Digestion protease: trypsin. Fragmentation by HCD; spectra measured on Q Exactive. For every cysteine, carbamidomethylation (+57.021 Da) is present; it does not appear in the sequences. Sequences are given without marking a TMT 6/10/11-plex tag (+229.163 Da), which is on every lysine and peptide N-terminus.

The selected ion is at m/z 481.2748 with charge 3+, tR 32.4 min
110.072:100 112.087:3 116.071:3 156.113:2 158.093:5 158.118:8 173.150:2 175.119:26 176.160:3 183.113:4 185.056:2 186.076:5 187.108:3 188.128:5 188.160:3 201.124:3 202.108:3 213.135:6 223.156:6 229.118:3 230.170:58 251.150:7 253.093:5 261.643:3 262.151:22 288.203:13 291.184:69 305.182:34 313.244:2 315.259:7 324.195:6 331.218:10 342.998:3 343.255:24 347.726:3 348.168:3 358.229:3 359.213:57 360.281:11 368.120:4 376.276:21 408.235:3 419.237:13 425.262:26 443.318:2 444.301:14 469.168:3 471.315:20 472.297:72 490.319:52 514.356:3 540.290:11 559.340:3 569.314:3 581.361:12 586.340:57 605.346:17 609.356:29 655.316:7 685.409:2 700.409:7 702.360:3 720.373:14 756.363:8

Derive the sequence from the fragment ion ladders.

In neutral form, the 3+ precursor at m/z 481.2748 has a mass of 1440.803 Da.

y series | from C-terminus | start H2O + H+ (19.018):
y1 376.276: +357.258 = K(+229.16)
y2 490.319: +114.043 = N
y3 605.346: +115.027 = a mass that would fit D
y4 720.373: +115.027 = D
From the final y ion to the whole peptide (MH+): 721.44 = residues not identified by this step

b series (read from the N-terminus; start 1.007, a proton):
b1 359.213: +358.206 = E with the terminal +229.16
b2 472.297: +113.084 = L/I
b3 609.356: +137.059 = H

b 609.356 plus y 720.373 differs from the neutral mass plus two protons by 113.09 = L/I

What the steps support is ELHLD[115.027]NK; they leave the rest open. Any L could be I.

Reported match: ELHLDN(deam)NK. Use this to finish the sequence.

- N(deam): calculated 115.027, observed 115.027
The whole peptide comes to 1440.798 Da, against 1440.803 measured.

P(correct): 0.99
Peak annotations:
- immonium H, 110.072
- b2, 472.297
- cleaved tag, 230.170
- b1, 359.213
- y2, 490.319
- b3²⁺, 305.182
- b3, 609.356
- y1, 376.276
- y3, 605.346
- a2, 444.301
- y4, 720.373
- b5²⁺, 419.237
- a3, 581.361
- a1, 331.218
- LH internal, 251.150
- LH-CO internal, 223.156
- LD-CO internal, 201.124
- y4-H2O, 702.360
- LD internal, 229.118